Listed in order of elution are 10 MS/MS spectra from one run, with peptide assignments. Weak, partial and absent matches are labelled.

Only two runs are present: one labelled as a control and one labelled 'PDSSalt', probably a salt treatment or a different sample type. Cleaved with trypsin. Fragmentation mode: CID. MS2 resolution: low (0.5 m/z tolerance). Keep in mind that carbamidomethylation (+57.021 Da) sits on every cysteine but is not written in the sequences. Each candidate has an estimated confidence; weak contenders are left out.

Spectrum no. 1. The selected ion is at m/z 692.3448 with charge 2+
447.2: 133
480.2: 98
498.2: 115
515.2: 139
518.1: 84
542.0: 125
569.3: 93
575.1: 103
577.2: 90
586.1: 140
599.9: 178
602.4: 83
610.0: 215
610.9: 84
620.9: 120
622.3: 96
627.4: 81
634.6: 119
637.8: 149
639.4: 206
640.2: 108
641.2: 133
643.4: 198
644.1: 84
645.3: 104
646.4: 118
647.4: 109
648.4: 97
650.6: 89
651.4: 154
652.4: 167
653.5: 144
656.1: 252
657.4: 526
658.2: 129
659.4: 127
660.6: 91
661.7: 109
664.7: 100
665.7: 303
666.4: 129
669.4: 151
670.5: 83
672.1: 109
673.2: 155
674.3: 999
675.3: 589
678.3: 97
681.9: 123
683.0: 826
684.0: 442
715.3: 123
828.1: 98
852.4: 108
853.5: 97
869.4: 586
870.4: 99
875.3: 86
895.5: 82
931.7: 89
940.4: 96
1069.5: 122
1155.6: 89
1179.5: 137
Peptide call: LNSSEGEFVVSSK as its M+1 isotope (outside chance)
Interpreted peaks:
- 852.4: y8
- 1155.6: y11
- 683.0: precursor-18^2

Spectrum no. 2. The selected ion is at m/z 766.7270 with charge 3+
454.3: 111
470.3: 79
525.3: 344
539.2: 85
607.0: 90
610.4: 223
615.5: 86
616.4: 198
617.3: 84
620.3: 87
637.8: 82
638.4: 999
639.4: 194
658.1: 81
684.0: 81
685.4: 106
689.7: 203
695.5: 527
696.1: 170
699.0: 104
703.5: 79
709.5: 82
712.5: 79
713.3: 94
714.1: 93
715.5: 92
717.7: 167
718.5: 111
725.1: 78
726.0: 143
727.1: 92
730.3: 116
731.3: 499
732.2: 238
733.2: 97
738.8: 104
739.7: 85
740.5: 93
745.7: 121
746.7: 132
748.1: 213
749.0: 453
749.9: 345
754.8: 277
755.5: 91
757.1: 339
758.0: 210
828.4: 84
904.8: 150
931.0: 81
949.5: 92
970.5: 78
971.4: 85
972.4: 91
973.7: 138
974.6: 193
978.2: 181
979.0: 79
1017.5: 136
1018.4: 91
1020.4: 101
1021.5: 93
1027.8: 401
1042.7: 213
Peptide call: NVHSNTGIFGIHASTEAAFVPK as its M+1 isotope (uncertain)
Interpreted peaks:
- 949.5: y9
- 1020.4: y10
- 1042.7: y20^2
- 695.5: y20^3
- 970.5: b9
- 904.8: b18^2
- 978.2: b19^2
- 1027.8: b20^2

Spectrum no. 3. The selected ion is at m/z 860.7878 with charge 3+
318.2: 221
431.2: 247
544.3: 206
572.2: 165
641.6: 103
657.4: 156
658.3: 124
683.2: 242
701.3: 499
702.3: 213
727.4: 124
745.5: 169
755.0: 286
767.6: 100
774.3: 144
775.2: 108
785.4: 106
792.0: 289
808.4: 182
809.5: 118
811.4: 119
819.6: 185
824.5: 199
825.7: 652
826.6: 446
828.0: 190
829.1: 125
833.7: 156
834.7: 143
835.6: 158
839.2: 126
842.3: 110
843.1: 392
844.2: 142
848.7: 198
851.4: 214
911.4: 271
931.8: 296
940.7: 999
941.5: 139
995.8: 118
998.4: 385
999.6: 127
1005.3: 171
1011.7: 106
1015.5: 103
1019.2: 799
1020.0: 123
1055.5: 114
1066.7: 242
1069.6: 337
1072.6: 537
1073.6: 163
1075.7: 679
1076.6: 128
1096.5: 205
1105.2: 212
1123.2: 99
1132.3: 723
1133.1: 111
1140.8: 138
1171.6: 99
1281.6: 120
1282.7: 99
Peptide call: GTAAAAEEPISPSVQVGETQLLINGK (secure)
Interpreted peaks:
- 318.2: y3
- 431.2: y4
- 544.3: y5
- 657.4: y6
- 785.4: y7
- 1015.5: y9
- 1072.6: y10
- 1171.6: y11
- 792.0: y15^2
- 835.6: y16^2
- 940.7: y18^2
- 1005.3: y19^2
- 1069.6: y20^2
- 1105.2: y21^2
- 1140.8: y22^2
- 572.2: b7
- 701.3: b8
- 911.4: b10
- 998.4: b11
- 1281.6: b14
- 755.0: b16^2
- 1019.2: b21^2
- 1075.7: b22^2
- 1132.3: b23^2
- 1055.5: y10-17
- 683.2: b8-18
- 774.3: b17-18^2
- 1066.7: b22-18^2
- 1123.2: b23-18^2
- 702.3: b8 isotope
- 999.6: b11 isotope
- 1073.6: y10 isotope

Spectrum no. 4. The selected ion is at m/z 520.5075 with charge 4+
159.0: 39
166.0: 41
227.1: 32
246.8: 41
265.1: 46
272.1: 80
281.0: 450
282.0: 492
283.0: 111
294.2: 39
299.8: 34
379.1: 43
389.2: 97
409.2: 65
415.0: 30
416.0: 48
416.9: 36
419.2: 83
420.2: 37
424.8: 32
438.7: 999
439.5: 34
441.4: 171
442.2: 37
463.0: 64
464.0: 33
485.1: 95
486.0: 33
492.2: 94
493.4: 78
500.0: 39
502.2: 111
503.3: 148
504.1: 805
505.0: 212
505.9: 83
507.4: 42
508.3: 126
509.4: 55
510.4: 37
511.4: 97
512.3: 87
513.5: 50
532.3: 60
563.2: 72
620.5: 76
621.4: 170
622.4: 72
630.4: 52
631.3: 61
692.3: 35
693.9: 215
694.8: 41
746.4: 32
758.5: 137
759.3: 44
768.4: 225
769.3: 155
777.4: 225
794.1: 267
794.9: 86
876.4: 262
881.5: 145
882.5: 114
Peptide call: HQLLAEFDELFESDKEK as its M+1 isotope (favoured)
Interpreted peaks:
- 620.5: y10^2
- 693.9: y11^2
- 758.5: y12^2
- 794.1: y13^2
- 379.1: b3
- 492.2: b4
- 282.0: b5^2
- 692.3: b6
- 502.2: y4-17

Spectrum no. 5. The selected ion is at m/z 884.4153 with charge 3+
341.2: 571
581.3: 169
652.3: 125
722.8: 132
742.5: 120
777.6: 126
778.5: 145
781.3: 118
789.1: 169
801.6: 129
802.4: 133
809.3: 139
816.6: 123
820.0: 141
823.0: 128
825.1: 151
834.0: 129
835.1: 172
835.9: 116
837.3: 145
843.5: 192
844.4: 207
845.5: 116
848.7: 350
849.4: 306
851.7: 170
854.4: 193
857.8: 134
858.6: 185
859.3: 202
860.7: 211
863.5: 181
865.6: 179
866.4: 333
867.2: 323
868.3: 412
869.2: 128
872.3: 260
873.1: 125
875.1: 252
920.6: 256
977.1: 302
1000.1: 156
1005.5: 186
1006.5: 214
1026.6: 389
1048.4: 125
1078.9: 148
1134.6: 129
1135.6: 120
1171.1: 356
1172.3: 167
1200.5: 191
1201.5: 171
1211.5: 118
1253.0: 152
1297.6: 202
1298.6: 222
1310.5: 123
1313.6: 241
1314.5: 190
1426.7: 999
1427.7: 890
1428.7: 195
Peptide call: LAFCSDSPVAYVTEDNQTASAIYK as its M+1 isotope (probable)
Interpreted peaks:
- 581.3: y5
- 652.3: y6
- 837.3: y15^2
- 781.3: b7
- 1048.4: b10
- 1211.5: b11
- 1310.5: b12
- 1000.1: b18^2
- 1078.9: b20^2
- 1171.1: b22^2
- 1253.0: b23^2
- 863.5: y8-18
- 1026.6: b19-18^2

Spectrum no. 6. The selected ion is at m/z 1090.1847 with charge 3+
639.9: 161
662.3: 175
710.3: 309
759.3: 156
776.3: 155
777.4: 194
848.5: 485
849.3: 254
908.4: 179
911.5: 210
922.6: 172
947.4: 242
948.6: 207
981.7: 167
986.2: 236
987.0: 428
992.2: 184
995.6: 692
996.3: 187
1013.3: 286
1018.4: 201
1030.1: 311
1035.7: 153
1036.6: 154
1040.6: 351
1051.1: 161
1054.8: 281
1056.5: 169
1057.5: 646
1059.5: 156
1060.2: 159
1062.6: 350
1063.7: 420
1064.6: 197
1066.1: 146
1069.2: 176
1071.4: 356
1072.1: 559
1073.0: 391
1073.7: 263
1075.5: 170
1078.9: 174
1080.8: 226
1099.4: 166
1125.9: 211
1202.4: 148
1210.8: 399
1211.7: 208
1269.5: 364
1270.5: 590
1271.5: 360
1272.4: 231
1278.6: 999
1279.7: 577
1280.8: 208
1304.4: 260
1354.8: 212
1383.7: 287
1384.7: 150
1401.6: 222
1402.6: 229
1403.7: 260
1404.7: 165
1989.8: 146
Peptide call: FSDFGNEDALIWHETNIPYAVWTPTSTR as its M+1 isotope (probable)
Interpreted peaks:
- 662.3: y6
- 848.5: y7
- 947.4: y8
- 1018.4: y9
- 1278.6: y11
- 639.9: y11^2
- 1030.1: y17^2
- 1989.8: b17
- 995.6: b17^2
- 1125.9: b19^2
- 1210.8: b21^2
- 1402.6: b24^2
- 849.3: y7 isotope
- 1279.7: y11 isotope

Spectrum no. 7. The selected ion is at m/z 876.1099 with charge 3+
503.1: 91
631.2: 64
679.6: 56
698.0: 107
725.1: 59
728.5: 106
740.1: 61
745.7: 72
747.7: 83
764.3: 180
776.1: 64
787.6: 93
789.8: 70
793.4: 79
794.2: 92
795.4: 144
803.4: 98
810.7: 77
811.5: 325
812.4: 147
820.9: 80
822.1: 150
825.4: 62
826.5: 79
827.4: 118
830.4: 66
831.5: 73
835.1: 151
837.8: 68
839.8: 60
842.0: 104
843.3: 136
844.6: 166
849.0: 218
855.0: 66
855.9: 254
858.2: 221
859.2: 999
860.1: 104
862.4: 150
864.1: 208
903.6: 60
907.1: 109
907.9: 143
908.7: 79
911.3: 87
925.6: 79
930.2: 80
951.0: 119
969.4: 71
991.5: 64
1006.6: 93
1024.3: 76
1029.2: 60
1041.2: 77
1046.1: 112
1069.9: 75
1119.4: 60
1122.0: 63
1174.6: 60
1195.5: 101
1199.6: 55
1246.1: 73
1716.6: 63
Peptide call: IDVVGFCFLDLASDYVPPEELVK as its M+1 isotope (uncertain)
Interpreted peaks:
- 811.5: y7
- 844.6: y15^2
- 858.2: b15^2
- 907.9: b16^2
- 1069.9: b19^2
- 793.4: y7-18
- 812.4: y7 isotope

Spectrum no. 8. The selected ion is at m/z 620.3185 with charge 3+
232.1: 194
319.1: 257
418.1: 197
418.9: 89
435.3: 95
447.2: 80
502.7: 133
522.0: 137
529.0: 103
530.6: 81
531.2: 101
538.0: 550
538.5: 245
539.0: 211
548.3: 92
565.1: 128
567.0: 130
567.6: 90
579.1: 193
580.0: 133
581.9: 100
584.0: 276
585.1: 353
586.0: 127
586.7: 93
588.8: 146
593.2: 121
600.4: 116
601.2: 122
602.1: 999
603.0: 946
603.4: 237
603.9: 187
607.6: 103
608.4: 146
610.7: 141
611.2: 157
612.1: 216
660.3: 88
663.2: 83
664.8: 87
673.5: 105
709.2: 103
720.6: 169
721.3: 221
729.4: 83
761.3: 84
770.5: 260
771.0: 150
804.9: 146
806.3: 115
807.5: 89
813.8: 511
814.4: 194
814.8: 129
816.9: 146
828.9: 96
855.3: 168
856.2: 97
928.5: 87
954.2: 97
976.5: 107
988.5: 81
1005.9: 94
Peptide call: SDVYSFGVVMLELVSGR as its M+1 isotope (probable)
Interpreted peaks:
- 232.1: y2
- 319.1: y3
- 418.1: y4
- 531.2: y5
- 660.3: y6
- 855.3: b8
- 813.8: b15^2
- 447.2: b4-18
- 856.2: b8 isotope

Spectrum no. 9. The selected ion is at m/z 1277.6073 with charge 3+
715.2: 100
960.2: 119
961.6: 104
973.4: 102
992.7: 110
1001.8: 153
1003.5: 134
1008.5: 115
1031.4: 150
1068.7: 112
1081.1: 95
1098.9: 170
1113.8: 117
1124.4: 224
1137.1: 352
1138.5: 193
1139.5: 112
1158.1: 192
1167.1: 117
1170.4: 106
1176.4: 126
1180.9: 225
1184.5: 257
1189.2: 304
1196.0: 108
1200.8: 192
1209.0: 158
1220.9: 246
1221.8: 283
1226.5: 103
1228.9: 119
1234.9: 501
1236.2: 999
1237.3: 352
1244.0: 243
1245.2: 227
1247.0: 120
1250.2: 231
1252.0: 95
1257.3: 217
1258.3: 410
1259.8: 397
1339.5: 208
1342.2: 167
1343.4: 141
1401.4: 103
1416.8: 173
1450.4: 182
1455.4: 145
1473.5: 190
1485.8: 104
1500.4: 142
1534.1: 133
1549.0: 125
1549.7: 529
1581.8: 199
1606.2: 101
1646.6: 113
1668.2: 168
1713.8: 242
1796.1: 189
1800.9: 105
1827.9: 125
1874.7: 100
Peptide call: QLPYLVGNIVEILEMNPEDEAEEDGANIDLDSQR as its M+2 isotope (uncertain)
Interpreted peaks:
- 1031.4: y9
- 1001.8: y18^2
- 1124.4: y20^2
- 1189.2: y21^2
- 1226.5: b11
- 1581.8: b14
- 1184.5: b21^2
- 1549.0: b28^2
- 1606.2: b29^2
- 1827.9: b33^2

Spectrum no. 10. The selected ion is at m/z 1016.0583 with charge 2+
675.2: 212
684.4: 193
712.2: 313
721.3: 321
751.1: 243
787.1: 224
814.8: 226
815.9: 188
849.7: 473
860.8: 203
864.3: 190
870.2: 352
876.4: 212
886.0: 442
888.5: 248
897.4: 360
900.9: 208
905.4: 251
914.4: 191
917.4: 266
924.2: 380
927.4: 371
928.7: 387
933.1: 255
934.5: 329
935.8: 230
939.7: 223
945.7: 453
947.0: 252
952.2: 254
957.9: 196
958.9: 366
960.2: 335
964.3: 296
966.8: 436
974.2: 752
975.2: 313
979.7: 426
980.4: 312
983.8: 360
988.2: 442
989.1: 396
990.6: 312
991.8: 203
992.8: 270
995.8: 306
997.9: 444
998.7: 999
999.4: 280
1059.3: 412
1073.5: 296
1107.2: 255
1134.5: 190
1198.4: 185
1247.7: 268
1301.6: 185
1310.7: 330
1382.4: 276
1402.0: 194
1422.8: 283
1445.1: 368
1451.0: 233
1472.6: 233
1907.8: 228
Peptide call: VVEADVVALTEALMTELVK as its M+1 isotope (uncertain)
Interpreted peaks:
- 1134.5: y10
- 1247.7: y11
- 712.2: b7
- 1310.7: b13
- 684.4: a7